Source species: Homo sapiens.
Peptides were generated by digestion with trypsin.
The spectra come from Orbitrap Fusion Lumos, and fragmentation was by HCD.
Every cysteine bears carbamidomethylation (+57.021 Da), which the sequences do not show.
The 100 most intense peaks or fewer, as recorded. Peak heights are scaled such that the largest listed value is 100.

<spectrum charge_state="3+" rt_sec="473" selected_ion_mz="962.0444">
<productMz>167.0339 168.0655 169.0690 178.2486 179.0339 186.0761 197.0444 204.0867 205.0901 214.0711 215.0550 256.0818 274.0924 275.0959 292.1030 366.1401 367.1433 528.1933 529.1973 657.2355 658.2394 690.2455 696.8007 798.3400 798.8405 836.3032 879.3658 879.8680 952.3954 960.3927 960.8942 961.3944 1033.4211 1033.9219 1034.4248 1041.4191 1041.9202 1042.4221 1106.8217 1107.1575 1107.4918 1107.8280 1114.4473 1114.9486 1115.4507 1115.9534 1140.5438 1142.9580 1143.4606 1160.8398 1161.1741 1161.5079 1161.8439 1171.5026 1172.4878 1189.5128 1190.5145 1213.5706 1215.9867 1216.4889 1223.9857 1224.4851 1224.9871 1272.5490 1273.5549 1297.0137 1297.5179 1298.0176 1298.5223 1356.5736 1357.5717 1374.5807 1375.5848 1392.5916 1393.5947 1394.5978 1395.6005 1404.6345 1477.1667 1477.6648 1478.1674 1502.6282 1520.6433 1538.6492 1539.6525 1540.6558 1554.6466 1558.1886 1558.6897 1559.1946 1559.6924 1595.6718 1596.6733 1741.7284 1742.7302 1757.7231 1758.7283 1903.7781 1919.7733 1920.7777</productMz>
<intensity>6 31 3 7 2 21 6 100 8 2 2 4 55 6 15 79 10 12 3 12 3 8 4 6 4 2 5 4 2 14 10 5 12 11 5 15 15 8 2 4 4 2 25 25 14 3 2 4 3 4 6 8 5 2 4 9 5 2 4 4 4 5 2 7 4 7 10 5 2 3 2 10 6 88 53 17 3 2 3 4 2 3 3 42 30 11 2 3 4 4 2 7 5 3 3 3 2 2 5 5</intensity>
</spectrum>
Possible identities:
* EEQYN[Glycan:HexNAc3Hex4Fuc1NeuAc1]STYR | 90%
Elemental formula: C115H178N18O67
Precursor mass error: +1.4 ppm
Explained intensity: 71%
Bond coverage: 0 of 8
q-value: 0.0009
Residues whose order the peaks leave open: E1-R9
Peak annotations:
HexNAc-2H2O	168.07
HexNAc-H2O	186.08
HexNAc	204.09
NeuAc-H2O	274.09
NeuAc	292.10
HexHexNAc	366.14
Hex2HexNAc	528.19
HexHexNAcNeuAc	657.24
Y1²⁺	696.80
Y2²⁺	798.34
Y3²⁺	879.37
Y4²⁺	960.39
Y5²⁺	1041.42
Y0	1189.51
Y1	1392.59
Y1+Fuc	1538.65
Y2	1595.67
Y2+Fuc	1741.73
Y3	1757.72
Y4	1919.77
HexNAc-2H2O iso1	169.07
HexNAc iso1	205.09
NeuAc-H2O iso1	275.10
HexHexNAc iso1	367.14
Hex2HexNAc iso1	529.20
HexHexNAcNeuAc iso1	658.24
Y2²⁺ iso1	798.84
Y3²⁺ iso1	879.87
Y4²⁺ iso1	960.89
Y4²⁺ iso2	961.39
Y5²⁺ iso1	1041.92
Y5²⁺ iso2	1042.42
Y0 iso1	1190.51
Y1 iso1	1393.59
Y1 iso2	1394.60
Y1 iso3	1395.60
Y1+Fuc iso1	1539.65
Y1+Fuc iso2	1540.66
Y2 iso1	1596.67
Y2+Fuc iso1	1742.73
Y3 iso1	1758.73
Y4 iso1	1920.78